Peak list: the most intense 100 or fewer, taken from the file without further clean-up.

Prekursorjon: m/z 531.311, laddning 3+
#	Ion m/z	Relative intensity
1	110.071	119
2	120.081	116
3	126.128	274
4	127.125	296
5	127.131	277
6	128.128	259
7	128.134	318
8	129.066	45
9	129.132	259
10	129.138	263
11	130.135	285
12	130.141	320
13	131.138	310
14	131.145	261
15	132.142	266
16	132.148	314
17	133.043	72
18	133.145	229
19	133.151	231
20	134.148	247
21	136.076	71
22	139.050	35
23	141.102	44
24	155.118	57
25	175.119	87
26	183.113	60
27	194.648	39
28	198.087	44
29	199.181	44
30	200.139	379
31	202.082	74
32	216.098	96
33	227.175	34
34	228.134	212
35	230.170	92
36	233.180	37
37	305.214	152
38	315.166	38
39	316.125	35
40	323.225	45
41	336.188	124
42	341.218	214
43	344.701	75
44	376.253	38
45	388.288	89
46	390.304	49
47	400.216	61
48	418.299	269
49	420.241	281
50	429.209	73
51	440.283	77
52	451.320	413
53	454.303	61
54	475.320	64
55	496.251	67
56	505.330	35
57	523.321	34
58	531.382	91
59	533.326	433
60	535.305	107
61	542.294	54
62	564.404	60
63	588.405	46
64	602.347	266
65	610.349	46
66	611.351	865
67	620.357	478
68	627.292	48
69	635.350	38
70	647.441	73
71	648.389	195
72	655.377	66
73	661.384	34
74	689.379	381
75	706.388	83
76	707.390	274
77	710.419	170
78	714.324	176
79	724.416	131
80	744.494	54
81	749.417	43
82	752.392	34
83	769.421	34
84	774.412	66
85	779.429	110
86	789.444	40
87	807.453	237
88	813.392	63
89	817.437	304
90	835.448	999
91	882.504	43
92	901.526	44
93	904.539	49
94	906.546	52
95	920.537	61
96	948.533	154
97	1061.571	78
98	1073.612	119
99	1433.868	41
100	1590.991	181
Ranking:
* NILINSNLVC(+57.02)K(+304.21) (prob. 99%)
Modifications: carbamidomethylation on C10 and a TMTpro tag on K11 | Calculated mass: 1590.9088 Da | Backbone bonds with an ion: 8 of 10 | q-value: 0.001 | Neutral mass: 1590.911 Da | Residues the ladder does not order: N1-I2, N5-S6
Peak identities: 126.128 reporter ion, 127.125 reporter ion, 127.131 reporter ion, 128.128 reporter ion, 128.134 reporter ion, 129.132 reporter ion, 129.138 reporter ion, 130.135 reporter ion, 130.141 reporter ion, 131.138 reporter ion, 131.145 reporter ion, 132.142 reporter ion, 132.148 reporter ion, 133.043 imm. C(cam), 133.145 reporter ion, 133.151 reporter ion, 134.148 reporter ion, 200.139 a2, 228.134 b2, 305.214 tag ion, 315.166 internal-INS, 316.125 internal-NSN, 341.218 b3, 429.209 internal-INSN, 451.320 y1, 454.303 b4, 611.351 y2, 655.377 b6, 710.419 y3, 752.392 b7-NH3, 769.421 b7, 882.504 b8

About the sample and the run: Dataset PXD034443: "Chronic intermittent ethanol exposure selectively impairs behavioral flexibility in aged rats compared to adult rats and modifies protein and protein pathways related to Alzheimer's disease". Material from Rattus norvegicus was analysed. Experimental condition: material: hippocampus; time: young adult (8 weeks old at start); tmt mix: ethanol gavage and water gavage rats; fraction: 8. The protease here was trypsin. Instrument used: Q Exactive HF.